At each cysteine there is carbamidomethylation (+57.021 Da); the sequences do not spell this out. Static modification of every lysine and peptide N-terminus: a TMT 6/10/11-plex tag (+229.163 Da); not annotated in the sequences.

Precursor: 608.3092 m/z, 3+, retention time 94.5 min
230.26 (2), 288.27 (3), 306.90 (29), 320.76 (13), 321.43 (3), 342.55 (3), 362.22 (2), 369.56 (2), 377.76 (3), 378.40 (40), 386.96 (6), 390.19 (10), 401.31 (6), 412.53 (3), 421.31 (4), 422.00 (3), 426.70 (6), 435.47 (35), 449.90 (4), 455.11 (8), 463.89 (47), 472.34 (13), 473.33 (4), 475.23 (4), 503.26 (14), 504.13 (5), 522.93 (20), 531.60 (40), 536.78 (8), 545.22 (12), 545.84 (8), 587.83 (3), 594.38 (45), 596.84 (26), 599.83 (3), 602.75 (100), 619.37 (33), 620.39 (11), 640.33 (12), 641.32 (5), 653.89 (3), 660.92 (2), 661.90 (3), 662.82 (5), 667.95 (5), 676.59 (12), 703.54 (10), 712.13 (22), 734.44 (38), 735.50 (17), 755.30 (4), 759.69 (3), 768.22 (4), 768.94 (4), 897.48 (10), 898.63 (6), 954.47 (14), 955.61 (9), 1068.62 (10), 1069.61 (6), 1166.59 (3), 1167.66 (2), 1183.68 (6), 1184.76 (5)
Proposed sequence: CLHDNGYDFAIIR, firm, 99%
Chemical formula: C78[13C]4H124N21[15N]O23S | Error: +1.2 ppm | Bond coverage: 11 of 12 | Source protein: Glycoside hydrolase family 25 protein (PAPYR_7846, A0ABQ8UC13) | Location: 33-45 | Taxon: Paratrimastix pyriformis | Measured neutral mass: 1821.906 Da
Assigned peaks:
288.27  y2
320.76  b3++
362.22  a1
378.40  b4++
390.19  b1
401.31  y3
435.47  b5++
463.89  b6++
472.34  y4
473.33  y4 13C
475.23  a2
503.26  b2
504.13  b2 13C
545.22  b7++
602.75  b8++
619.37  y5
620.39  y5 13C
640.33  b3
641.32  b3 13C
660.92  y11++
676.59  b9++
712.13  b10++
734.44  y6
735.50  y6 13C
755.30  b4
897.48  y7
898.63  y7 13C
954.47  y8
955.61  y8 13C
1068.62  y9
1069.61  y9 13C
1183.68  y10
1184.76  y10 13C

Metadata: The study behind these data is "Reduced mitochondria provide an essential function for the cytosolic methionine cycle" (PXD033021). The sample under study is from Paratrimastix pyriformis. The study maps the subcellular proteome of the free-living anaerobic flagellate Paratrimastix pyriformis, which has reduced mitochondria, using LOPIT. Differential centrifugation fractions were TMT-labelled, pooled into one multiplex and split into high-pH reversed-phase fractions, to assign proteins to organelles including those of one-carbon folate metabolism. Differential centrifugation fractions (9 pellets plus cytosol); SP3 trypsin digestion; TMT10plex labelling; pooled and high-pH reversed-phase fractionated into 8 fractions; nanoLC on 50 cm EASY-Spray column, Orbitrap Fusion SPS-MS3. Recorded for this sample: material: cells; tmt channels: differential centrifugation subcellular fractions (LOPIT). Enzymatic digestion was performed using trypsin. The fragmentation method was CID, and the measurements were made on Orbitrap Fusion. Fragment tolerance: 0.5 m/z.